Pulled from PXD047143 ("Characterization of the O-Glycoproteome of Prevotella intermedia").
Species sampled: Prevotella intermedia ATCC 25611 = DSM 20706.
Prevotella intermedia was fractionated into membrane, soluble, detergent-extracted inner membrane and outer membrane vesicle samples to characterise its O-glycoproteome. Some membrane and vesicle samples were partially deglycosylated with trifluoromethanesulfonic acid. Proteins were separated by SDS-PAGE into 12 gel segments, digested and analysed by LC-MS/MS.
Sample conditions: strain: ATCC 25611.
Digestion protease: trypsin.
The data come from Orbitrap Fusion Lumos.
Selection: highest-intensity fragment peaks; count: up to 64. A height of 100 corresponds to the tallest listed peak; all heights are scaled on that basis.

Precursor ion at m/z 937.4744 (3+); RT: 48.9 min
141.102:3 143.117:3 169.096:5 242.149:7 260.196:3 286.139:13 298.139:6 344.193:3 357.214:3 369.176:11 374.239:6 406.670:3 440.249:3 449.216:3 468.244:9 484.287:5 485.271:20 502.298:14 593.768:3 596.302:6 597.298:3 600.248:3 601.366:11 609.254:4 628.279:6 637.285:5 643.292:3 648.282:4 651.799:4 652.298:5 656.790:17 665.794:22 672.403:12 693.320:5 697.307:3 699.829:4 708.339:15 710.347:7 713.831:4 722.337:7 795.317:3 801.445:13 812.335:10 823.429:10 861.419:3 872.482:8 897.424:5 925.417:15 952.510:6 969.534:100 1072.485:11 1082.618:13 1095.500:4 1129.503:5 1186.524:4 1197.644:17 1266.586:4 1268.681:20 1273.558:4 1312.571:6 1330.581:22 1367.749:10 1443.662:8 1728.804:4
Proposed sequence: LQM[+15.9949]NGHDIFGGSGIVADLPAEAVQNIK
Match confidence: confident, 99%
Modifications: oxidation on M3 | Calculated monoisotopic mass: 2809.4069 Da | Intensity explained: 84% | Bond coverage: 21 of 26 | Neutral mass: 2809.401 Da
Assigned peaks: 141.102 is int PA-CO | 169.096 is int PA | 242.149 is b(2) | 260.196 is y(2) | 286.139 is int VAD | 298.139 is int PAE | 357.214 is y(3)-NH3 | 369.176 is int PAEA | 374.239 is y(3) | 406.670 is b(7)++ | 468.244 is int PAEAV | 484.287 is y(4)-H2O | 485.271 is y(9)++ | 502.298 is y(4) | 593.768 is b(11)++ | 596.302 is int PAEAVQ | 601.366 is y(5) | 628.279 is b(12)-H2O++ | 637.285 is b(12)++ | 656.790 is b(13)-H2O++ | 665.794 is b(13)++ | 672.403 is y(6) | 697.307 is b(6) | 722.337 is b(14)++ | 801.445 is y(7) | 812.335 is b(7) | 861.419 is b(8)-CH4SO | 872.482 is y(8) | 897.424 is a(8) | 925.417 is b(8) | 952.510 is y(9)-NH3 | 969.534 is y(9) | 1072.485 is b(9) | 1082.618 is y(10) | 1129.503 is b(10) | 1186.524 is b(11) | 1197.644 is y(11) | 1266.586 is b(13)-CH4SO | 1268.681 is y(12) | 1273.558 is b(12) | 1312.571 is b(13)-H2O | 1330.581 is b(13) | 1367.749 is y(13) | 1443.662 is b(14) | 1728.804 is b(17)